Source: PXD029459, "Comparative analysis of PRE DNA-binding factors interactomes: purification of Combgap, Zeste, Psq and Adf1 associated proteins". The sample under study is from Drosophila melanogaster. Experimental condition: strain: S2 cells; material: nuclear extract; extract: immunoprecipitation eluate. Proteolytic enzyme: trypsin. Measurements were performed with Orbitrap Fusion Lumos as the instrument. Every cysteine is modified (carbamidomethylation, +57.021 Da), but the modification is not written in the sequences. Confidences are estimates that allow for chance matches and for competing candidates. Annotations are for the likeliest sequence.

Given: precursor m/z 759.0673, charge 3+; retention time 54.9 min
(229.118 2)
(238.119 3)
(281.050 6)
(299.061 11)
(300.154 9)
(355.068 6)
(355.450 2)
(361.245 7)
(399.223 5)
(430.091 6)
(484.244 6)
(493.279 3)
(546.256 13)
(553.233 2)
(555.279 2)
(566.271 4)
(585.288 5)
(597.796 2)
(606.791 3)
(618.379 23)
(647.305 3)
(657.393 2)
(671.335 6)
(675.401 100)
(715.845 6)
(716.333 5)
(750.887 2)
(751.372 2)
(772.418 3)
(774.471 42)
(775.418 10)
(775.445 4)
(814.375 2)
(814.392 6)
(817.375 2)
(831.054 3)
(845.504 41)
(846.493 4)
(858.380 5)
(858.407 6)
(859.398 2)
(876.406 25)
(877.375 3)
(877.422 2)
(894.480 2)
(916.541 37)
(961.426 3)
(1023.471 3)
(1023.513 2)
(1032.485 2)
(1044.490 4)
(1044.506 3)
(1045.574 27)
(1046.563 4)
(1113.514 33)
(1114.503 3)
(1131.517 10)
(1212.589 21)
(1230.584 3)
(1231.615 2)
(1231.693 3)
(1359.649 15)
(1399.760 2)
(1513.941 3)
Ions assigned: {"361.245": "y3 +TIK", "618.379": "y6 +GTV", "675.401": "y7 +G", "774.471": "y8 +V", "845.504": "y9 +A", "916.541": "y10 +A", "1359.649": "b13", "657.393": "y7-18", "493.279": "y11-18^2", "229.118": "DI internal"}
Match: (+42.01)-ADIVMTQTPSSVSAAVGGTVTIK [good, 90%]
Precursor error: +1.0 ppm; Explained intensity: 46%; Bond coverage: 6 of 22; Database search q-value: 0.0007